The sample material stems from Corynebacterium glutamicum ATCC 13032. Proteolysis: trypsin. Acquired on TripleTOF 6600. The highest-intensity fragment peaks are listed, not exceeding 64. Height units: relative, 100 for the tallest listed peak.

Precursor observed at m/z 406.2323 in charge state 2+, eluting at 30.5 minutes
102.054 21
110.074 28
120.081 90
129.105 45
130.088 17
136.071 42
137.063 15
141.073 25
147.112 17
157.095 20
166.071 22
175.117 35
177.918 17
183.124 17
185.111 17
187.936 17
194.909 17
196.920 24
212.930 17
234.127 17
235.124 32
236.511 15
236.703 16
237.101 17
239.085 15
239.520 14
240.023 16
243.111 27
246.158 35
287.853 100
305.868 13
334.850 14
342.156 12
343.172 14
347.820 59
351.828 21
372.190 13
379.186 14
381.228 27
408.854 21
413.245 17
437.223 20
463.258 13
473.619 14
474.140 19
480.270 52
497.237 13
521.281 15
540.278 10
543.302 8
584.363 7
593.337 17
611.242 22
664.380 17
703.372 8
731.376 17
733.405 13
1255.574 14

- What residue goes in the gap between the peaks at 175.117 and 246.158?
  Taking the difference yields 71.041, in agreement with alanine (A), residue mass 71.037.

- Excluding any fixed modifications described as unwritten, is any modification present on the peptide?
  No modification to report.

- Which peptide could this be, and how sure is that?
  FALPHAR
Chance of being right: 90%
Could also be: none

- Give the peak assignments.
  110.074: imm(H) | 120.081: imm(F) | 175.117: y1 | 246.158: y2 | 480.270: y4 | 664.380: y6

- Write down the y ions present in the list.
  y1, y2, y4 and y6.